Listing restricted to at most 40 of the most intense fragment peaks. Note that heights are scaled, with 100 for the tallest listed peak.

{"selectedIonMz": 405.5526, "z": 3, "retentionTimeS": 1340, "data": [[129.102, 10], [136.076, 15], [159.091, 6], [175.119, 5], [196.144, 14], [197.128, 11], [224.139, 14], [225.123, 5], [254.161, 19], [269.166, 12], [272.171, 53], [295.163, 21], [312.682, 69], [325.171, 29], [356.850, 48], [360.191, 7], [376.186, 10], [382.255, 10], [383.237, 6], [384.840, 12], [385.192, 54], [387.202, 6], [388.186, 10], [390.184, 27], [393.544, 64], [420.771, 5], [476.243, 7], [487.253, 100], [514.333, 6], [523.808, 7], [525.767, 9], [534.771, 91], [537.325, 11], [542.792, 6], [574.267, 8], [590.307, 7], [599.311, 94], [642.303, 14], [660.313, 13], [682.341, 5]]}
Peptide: QLYWSHPRK (confident, 99%)
Mods: none
Formula: C57H83N17O13
Monoisotopic mass: 1213.6356 Da
Precursor error: +0.3 ppm
Intensity explained: 48%
From protein: Small ribosomal subunit protein uS14 (RPS29, P62273)
Residues: 5-13
Fragment matches: 537.325 y4, 269.166 y4^2, 312.682 y5^2, 487.253 y7^2, 325.171 y7^3, 534.771 b8^2, 129.102 y1-H2O, 382.255 y3-H2O, 383.237 y3-NH3, 224.139 b2-H2O, 225.123 b2-NH3, 387.202 b3-H2O, 388.186 b3-NH3, 574.267 b4-NH3, 660.313 b5-H2O, 525.767 b8-H2O^2, 254.161 int PR, 136.076 imm. Y, 159.091 imm. W

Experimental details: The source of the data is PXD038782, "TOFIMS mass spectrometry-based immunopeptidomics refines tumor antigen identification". Sampled organism(s): Homo sapiens. Sample details: extract: HLA ligand immunoaffinity purification; method: Orbitrap Fusion Lumos DDA. Undigested sample; no protease applied. Which fragmentation method? CID.